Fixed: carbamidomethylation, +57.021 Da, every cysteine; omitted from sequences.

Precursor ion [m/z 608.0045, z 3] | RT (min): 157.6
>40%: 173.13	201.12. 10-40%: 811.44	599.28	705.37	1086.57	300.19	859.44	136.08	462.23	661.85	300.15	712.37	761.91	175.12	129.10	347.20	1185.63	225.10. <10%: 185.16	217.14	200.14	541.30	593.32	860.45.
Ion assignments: y1 +R at 175.12; y3 +TA at 347.20; y4 +D at 462.23; y5 +H at 599.28; y5++ at 300.15; y6 +L at 712.37; y7 +F at 859.44; y9 +NI at 1086.57; y10 +V at 1185.63; y10++ at 593.32; y11++ +H at 661.85; y12++ +S at 705.37; y13++ +L at 761.91; y14++ +V at 811.44; y14+++ at 541.30; b2 +SI at 201.12; b3 +V at 300.19; a2 at 173.13; internal SH at 225.10
Interpretation: SIVLSHVNIFLHDTAR (confidence 99%)
Molecular formula: C82H132N24O23
Theoretical neutral mass: 1820.9897 Da
Matched intensity: 91%
Bond coverage: 12 of 15
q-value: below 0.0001
Protein match: Tyr recombinase domain-containing protein (PP_1960, Q88LH2)
Neutral mass: 1820.992 Da
Residues whose order the peaks leave open: S1-I2, N8-I9, T14-A15

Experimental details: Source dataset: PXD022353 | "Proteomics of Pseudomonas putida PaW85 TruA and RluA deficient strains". Sampled organism(s): Pseudomonas putida KT2440. Sample conditions: strain: PaW85 (KT2440 isogenic); material: whole cells; genotype: wild type; medium: M9 glucose + casamino acids; time: mid-log phase. Cleavage enzyme: trypsin. Acquired on LTQ Orbitrap XL.